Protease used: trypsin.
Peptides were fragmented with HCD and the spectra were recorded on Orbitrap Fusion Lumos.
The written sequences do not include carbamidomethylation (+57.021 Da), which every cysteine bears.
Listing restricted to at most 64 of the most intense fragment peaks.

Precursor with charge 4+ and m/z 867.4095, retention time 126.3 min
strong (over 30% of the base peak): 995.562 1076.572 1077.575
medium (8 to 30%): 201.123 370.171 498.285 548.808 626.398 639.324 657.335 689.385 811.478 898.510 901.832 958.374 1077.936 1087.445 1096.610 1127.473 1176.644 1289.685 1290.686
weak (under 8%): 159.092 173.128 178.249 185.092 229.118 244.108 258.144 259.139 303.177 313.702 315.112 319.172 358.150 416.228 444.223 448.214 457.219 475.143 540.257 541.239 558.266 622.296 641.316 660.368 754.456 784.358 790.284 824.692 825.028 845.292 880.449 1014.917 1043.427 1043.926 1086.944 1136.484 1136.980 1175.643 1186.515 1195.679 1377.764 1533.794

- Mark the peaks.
  185.092 -> int(PS), 229.118 -> int(LD), 303.177 -> y3, 313.702 -> y6^2, 315.112 -> b3, 370.171 -> int(PSGQ), 475.143 -> b4, 498.285 -> y10^2, 548.808 -> y11^2, 626.398 -> y6, 754.456 -> y7, 790.284 -> b7, 811.478 -> y8, 845.292 -> b14^2, 898.510 -> y9, 901.832 -> b15^2, 958.374 -> b16^2, 995.562 -> y10, 1014.917 -> b17^2, 1043.427 -> b18^2, 1043.926 -> b18^2 M+1, 1077.936 -> b19-H2O^2, 1086.944 -> b19^2, 1087.445 -> b19^2 M+1, 1096.610 -> y11, 1127.473 -> b20-H2O^2, 1136.484 -> b20^2, 1136.980 -> b20^2 M+1, 1195.679 -> y12

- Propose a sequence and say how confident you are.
  1) CPGCSLDTCECPDHILLGSVVTPSGQPLLGAR, probability 99%
Looks chimeric with: TVGWNVPVGYLVESGR [z=2] - 201.123 -> b2, 258.144 -> b3, 319.172 -> y3, 444.223 -> b4, 448.214 -> y4, 558.266 -> b5, 657.335 -> b6, 660.368 -> y6, 880.449 -> y8, 1076.572 -> y10, 1175.643 -> y11, 1289.685 -> y12